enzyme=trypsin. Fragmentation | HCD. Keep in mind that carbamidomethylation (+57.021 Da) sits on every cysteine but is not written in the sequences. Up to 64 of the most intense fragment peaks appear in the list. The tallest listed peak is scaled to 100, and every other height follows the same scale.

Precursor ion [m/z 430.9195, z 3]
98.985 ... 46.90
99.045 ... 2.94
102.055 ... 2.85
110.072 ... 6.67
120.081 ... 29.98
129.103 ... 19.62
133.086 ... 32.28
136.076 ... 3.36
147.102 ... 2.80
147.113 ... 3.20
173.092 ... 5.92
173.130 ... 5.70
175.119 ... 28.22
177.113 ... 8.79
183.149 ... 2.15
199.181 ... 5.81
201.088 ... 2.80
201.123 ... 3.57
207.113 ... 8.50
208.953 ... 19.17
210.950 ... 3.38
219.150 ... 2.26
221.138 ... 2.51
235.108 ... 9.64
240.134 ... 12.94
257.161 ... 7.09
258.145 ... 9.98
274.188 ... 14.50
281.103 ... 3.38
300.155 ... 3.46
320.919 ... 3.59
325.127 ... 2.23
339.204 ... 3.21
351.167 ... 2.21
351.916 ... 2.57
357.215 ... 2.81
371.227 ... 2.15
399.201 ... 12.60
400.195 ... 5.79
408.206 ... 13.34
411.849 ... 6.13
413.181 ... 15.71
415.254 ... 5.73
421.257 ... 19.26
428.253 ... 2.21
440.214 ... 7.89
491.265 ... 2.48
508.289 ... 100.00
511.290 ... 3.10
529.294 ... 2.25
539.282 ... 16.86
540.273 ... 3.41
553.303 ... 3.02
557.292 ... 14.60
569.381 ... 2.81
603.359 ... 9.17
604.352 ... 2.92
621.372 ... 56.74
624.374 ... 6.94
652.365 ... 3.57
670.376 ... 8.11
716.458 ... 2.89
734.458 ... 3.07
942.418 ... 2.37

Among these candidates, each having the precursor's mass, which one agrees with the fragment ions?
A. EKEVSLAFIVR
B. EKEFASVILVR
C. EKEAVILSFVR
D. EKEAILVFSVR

Answer: C
Matched b and y ions per candidate: 3 for A, 3 for B, 9 for C and 4 for D.

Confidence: very strong
Peak labels: y4 = 508.289; y5 = 621.372; imm F = 120.081; y1 = 175.119; y3 = 421.257; b5-H2O = 539.282; b5 = 557.292; y2 = 274.188; b2-H2O = 240.134; b2 = 258.145; internal SF = 235.108; y5-H2O = 603.359; internal SF-CO = 207.113; b6 = 670.376; b4-H2O = 440.214; y2-NH3 = 257.161; internal EA-CO = 173.092; internal LS-CO = 173.130; internal LS = 201.123; b6-H2O = 652.365; internal EAV = 300.155; y6 = 734.458; y5-NH3 = 604.352; a1 = 102.055; internal EA = 201.088; y4-NH3 = 491.265; internal KEAV = 428.253